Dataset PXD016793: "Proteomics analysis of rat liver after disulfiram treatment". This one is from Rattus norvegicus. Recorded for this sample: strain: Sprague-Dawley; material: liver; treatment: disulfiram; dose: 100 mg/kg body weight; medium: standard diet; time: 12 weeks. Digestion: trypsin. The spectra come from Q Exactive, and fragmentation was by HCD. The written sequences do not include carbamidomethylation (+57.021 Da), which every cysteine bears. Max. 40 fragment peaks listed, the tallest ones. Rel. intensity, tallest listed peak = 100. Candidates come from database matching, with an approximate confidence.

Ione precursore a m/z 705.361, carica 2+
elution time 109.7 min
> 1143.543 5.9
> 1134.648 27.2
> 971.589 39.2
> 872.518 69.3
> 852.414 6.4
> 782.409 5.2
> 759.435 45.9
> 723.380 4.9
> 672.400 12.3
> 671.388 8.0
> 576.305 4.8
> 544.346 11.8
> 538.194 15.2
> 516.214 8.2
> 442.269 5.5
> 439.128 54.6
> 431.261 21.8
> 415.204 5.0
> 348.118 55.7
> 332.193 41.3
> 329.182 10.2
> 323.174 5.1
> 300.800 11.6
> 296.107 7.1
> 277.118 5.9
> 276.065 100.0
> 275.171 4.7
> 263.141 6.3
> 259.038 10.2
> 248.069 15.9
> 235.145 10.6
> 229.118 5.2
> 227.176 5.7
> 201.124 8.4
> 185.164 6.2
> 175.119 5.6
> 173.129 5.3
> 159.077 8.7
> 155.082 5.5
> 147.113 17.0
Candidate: DCYVLSQLVGQK
Confidence: 99%
Chemical formula: C61H100N16O20S; Theoretical neutral mass: 1408.7021 Da; Matched intensity: 74%; Backbone bonds with an ion: 10 of 11; Precursor neutral mass: 1408.707 Da
Fragment assignments:
> 1143.543 5.9 unassigned
> 1134.648 27.2 y10
> 971.589 39.2 y9
> 872.518 69.3 y8
> 852.414 6.4 unassigned
> 782.409 5.2 unassigned
> 759.435 45.9 y7
> 723.380 4.9 unassigned
> 672.400 12.3 y6
> 671.388 8.0 unassigned
> 576.305 4.8 unassigned
> 544.346 11.8 y5
> 538.194 15.2 b4
> 516.214 8.2 unassigned
> 442.269 5.5 internal-LSQL
> 439.128 54.6 b3
> 431.261 21.8 y4
> 415.204 5.0 unassigned
> 348.118 55.7 unassigned
> 332.193 41.3 y3
> 329.182 10.2 internal-LSQ
> 323.174 5.1 unassigned
> 300.800 11.6 unassigned
> 296.107 7.1 unassigned
> 277.118 5.9 unassigned
> 276.065 100.0 b2
> 275.171 4.7 y2
> 263.141 6.3 internal-YV
> 259.038 10.2 unassigned
> 248.069 15.9 a2
> 235.145 10.6 internal-YV-CO
> 229.118 5.2 unassigned
> 227.176 5.7 unassigned
> 201.124 8.4 internal-LS
> 185.164 6.2 unassigned
> 175.119 5.6 unassigned
> 173.129 5.3 internal-LS-CO
> 159.077 8.7 unassigned
> 155.082 5.5 unassigned
> 147.113 17.0 y1